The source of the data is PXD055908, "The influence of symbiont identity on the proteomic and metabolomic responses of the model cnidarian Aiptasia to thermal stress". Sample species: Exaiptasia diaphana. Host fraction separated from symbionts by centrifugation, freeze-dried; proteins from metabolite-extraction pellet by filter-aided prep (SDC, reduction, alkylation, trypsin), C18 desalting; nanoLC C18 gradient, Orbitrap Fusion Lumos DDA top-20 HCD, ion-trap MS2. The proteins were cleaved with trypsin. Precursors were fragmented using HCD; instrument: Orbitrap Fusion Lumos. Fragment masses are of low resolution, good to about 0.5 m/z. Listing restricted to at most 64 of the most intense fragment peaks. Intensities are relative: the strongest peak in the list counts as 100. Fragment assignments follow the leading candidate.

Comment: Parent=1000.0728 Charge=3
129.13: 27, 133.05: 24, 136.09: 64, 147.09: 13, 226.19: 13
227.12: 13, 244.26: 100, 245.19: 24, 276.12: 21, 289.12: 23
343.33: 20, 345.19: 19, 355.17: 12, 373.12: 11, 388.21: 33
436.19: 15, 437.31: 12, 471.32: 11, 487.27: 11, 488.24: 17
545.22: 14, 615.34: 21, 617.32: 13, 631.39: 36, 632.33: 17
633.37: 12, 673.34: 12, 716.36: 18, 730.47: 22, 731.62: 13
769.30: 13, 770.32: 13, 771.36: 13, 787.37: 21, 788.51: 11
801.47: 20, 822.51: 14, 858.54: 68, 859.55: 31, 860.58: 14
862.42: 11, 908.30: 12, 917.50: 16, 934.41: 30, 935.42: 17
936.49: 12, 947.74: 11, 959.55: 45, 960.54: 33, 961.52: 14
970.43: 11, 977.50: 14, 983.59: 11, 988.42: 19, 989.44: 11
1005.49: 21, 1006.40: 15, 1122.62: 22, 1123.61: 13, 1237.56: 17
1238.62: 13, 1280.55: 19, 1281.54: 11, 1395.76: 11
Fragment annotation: 147.09 y1 +K, 244.26 y2 +P, 343.33 y3 +V, 471.32 y4 +Q, 631.39 y5 +C[Carbamidomethyl], 730.47 y6 +V, 801.47 y7 +A, 858.54 y8 +G, 959.55 y9 +T, 1122.62 y10 +Y, 1237.56 y11 +D, 1395.76 y13 +GT, 373.12 b3 +C[Pyro-carbamidomethyl]TQ, 488.24 b4 +D, 545.22 b5 +G, 673.34 b6 +K, 787.37 b7 +N, 934.41 b8 +F, 1005.49 b9 +A, 1280.55 b11 +C[Carbamidomethyl]D, 129.13 y1-18, 226.19 y2-18, 355.17 b3-18, 769.30 b7-18, 345.19 a3, 977.50 a9, 917.50 y16^2 or b8-17, 136.09 imm(Y), 632.33 y5 isotope, 731.62 y6 isotope, 788.51 b7 isotope, 859.55 y8 isotope, 935.42 b8 isotope, 960.54 y9 isotope, 1006.40 b9 isotope, 1123.61 y10 isotope, 1238.62 y11 isotope, 1281.54 b11 isotope
Candidate sequences: {"C[Pyro-carbamidomethyl]TQDGKNFAC[Carbamidomethyl]DC[Carbamidomethyl]YGTDYTGAVC[Carbamidomethyl]QVPK": "75%", "something unlisted": "25%"}
Precursor neutral mass: 2997.197 Da